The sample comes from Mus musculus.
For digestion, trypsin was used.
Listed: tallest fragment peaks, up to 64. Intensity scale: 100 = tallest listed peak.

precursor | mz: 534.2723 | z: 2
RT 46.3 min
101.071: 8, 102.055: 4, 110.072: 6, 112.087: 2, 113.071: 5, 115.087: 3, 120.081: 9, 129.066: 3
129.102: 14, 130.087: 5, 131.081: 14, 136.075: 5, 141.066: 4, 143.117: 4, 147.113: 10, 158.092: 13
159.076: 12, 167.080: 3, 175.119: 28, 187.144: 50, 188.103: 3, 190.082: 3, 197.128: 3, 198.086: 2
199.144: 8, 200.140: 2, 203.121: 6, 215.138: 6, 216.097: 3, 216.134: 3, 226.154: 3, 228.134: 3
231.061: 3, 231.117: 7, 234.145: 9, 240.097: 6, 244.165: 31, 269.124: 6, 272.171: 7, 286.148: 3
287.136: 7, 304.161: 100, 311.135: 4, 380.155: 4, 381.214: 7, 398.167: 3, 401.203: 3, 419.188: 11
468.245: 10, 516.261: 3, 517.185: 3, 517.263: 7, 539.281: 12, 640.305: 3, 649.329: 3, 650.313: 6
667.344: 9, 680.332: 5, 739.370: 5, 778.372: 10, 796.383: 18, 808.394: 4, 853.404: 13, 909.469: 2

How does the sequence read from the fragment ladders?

The precursor is at m/z 534.2723, its charge is 2+, and its neutral mass is 1066.530 Da.

In the y series, reading runs from the C-terminus and begins at water plus a proton (19.018):
y1 147.113: +128.095 = K
y2 234.145: +87.032 = S
y3 381.214: +147.069 = F
y4 468.245: +87.031 = S
y5 539.281: +71.036 = A
y6 667.344: +128.063 = Q
y7 796.383: +129.039 = E
y8 909.469: +113.086 = L/I
Remaining mass between the last y ion and MH+: 158.07 = T with the terminal +57.02

b ladder, starting at 1.007 for a proton, read from the N-terminus:
b1 159.076: +158.069 = T with the terminal +57.02
b3 401.203: +242.127 = a gap consistent with E + L/I, or K + N

The matching sequence is [Carbamidomethyl]-TIEQASFSK, which has a calculated mass of 1066.529 Da. The mass differences alone cannot distinguish L from I.

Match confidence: 90%
Peaks accounted for: 101.07 (immonium Q), 102.06 (immonium E), 120.08 (immonium F), 129.10 (y1-H2O+), 130.09 (y1-NH3+), 131.08 (a1+), 147.11 (y1+), 159.08 (b1+), 216.13 (y2-H2O+), 234.15 (y2+), 244.17 (a2+), 269.12 (internal QAS-H2O), 287.14 (internal QAS), 381.21 (y3+), 401.20 (b3+), 468.25 (y4+), 539.28 (y5+), 649.33 (y6-H2O+), 650.31 (y6-NH3+), 667.34 (y6+), 778.37 (y7-H2O+), 796.38 (y7+), 909.47 (y8+)